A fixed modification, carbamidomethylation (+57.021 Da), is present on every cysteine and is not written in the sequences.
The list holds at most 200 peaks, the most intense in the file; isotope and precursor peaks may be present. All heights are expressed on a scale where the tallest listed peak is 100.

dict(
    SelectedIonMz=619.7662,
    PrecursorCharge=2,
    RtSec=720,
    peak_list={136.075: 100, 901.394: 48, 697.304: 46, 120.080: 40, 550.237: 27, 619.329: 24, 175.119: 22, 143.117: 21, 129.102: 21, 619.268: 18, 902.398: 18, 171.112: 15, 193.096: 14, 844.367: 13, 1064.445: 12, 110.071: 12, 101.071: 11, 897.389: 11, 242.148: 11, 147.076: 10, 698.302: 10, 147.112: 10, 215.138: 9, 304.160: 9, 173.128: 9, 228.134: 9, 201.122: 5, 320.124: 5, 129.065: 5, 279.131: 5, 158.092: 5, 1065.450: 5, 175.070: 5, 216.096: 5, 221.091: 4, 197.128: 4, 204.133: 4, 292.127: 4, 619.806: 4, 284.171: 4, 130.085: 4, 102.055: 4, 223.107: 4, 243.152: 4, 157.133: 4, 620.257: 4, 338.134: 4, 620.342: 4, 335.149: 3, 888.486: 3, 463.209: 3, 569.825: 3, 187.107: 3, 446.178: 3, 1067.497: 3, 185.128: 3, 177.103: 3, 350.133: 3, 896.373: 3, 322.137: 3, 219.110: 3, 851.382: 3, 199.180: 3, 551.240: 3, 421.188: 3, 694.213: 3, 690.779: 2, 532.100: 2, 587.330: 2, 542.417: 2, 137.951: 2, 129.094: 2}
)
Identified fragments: y1 +R 175.119, y2 +C 335.149, y3 +Q 463.209, y4 +S 550.237, y5 +F 697.304, y6 +F 844.367, y7 +G 901.394, y8 +Y 1064.445, b2 +SS 175.070, b3 +Y 338.134, y1-NH3 158.092, y3-NH3 446.178, b3-H2O 320.124, a2 147.076, internal YG-CO 193.096, internal SQ 216.096, internal YG 221.091, immonium Q 101.071, immonium F 120.080, immonium Y 136.075, y4+i 551.240, y5+i 698.302, y7+i 902.398, y8+i 1065.450
Likeliest peptide: SSYGFFSQCR (prob. 99%)
Modified residues: only the fixed ones | Formula: C54H75N15O17S | Calculated monoisotopic mass: 1237.5186 Da | Precursor mass error: -0.6 ppm | Bonds covered: 8 of 9 | Protein's organism: Dictyostelium discoideum | Residues whose order the peaks leave open: none

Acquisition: The study's record names Dictyostelium discoideum and Salmonella enterica subsp. enterica serovar Typhimurium str. 14028S. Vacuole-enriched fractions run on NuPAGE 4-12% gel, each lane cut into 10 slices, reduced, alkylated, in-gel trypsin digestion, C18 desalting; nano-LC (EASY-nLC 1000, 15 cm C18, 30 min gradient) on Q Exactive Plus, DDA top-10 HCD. Sample details: fraction: gel slice 3. The protease here was trypsin. How were the ions fragmented? By HCD.